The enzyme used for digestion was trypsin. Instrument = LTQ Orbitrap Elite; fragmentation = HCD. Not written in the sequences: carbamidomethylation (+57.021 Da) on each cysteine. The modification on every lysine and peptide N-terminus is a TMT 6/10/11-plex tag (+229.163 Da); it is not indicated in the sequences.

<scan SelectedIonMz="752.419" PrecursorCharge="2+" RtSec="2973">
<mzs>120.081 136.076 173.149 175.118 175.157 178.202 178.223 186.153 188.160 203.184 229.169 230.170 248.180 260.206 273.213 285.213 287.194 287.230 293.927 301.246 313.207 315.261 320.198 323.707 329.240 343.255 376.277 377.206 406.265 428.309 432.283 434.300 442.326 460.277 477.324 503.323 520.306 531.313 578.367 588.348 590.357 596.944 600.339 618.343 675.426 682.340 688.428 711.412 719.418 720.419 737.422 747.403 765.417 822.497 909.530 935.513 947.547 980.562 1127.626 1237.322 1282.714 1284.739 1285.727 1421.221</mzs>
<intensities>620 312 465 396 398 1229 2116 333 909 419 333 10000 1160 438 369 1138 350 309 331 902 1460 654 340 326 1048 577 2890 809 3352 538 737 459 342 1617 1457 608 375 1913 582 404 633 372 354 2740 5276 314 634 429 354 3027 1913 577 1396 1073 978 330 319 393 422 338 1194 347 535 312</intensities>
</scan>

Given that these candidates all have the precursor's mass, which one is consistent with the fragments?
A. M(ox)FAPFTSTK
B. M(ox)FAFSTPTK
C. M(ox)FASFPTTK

Answer: C
Matched b and y ions stand at 6 for A, 7 for B and 10 for C.

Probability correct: 0.99
Identified fragments:
- imm F, 120.081
- intact tag, 230.170
- y1, 376.277
- b1, 377.206
- b2-CH4SO, 460.277
- y2, 477.324
- b3-CH4SO, 531.313
- y3, 578.367
- b4-CH4SO, 618.343
- y4, 675.426
- b4, 682.340
- p-CH4SO++, 720.419
- b5-CH4SO, 765.417
- y5, 822.497
- y6, 909.530
- y7, 980.562
- y8, 1127.626